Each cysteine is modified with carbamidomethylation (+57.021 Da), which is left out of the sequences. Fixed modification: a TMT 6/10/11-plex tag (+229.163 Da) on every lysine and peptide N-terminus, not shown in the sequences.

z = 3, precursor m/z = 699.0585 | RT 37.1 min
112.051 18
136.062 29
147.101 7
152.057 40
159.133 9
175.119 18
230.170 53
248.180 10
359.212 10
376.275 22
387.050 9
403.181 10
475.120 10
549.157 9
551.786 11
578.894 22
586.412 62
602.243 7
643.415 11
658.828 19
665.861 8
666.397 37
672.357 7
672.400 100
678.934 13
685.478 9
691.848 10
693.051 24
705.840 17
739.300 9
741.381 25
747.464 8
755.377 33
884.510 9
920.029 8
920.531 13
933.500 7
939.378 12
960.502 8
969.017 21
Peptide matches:
1) EY[+79.9663]HAEGGKVPIK, 99%
Chemical formula: C84[13C]12H155N19[15N]3O27P; Intensity explained: 46%; Protein: Epidermal growth factor receptor (EGFR, P00533); Precursor neutral mass: 2094.154 Da; Order not fixed by the main ion series: G6-K8, P10-I11
Identified fragments:
y1 +K	376.275
y3 +PI	586.412
y4 +V	685.478
y7++ +GGK	578.894
y8++ +E	643.415
y9++ +A	678.934
y10++ +H	747.464
b1 +E	359.212
b2 +Y[+79.9663]	602.243
b3 +H	739.300
b5 +AE	939.378
b8++ +GGK	705.840
b9++ +V	755.377
parent-H3PO4+++	666.397
parent-H2O+++	693.051
whole tag	230.170

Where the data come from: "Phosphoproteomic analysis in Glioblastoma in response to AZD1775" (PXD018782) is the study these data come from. Material from Homo sapiens was analysed. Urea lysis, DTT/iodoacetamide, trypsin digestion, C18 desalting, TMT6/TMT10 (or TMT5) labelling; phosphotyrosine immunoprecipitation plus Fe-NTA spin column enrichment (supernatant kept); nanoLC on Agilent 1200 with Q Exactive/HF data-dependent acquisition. Recorded for this sample: strain: patient-derived xenograft line GBM84; material: glioblastoma xenograft tumour tissue; health: glioblastoma; method: TMT6plex labelling. Proteolysis was carried out with trypsin. Note that fragmentation was by HCD.